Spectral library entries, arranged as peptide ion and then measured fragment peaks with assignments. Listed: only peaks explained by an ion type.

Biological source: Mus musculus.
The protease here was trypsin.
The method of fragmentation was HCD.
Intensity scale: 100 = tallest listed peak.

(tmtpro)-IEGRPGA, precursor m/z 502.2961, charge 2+
112.087 16 immonium R-NH3
244.129 100 y3
380.736 57 b4(2+)
383.204 8 y4-NH3
390.304 8 a1
418.299 30 b1
457.252 69 y5
547.342 27 b2
586.293 15 y6
604.365 10 b3
743.438 54 b4-NH3
Certainty: 0.85

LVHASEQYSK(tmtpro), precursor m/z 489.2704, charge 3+
110.071 19 immonium H
136.076 100 immonium Y
305.214 17 intact tag
350.219 15 b3
421.257 11 b4
451.320 52 y1
538.352 64 y2
619.320 10 b6-H2O
637.330 13 b6
701.415 13 y3
765.388 16 b7
Certainty: 0.99

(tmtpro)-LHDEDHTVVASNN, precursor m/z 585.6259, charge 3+
110.071 22 immonium H
159.076 6 internal AS
202.082 13 internal SN
230.077 15 y2-NH3
317.109 13 y3-NH3
388.146 6 y4-NH3
418.299 10 b1
457.731 9 b5(2+)
526.261 52 b6(2+)
567.779 100 b7-H2O(2+)
576.784 64 b7(2+)
603.316 15 y6
617.313 37 b8-H2O(2+)
626.319 28 b8(2+)
670.385 10 b3
675.852 21 b9(2+)
711.371 7 b10(2+)
799.427 6 b4
914.454 24 b5
Certainty: 0.99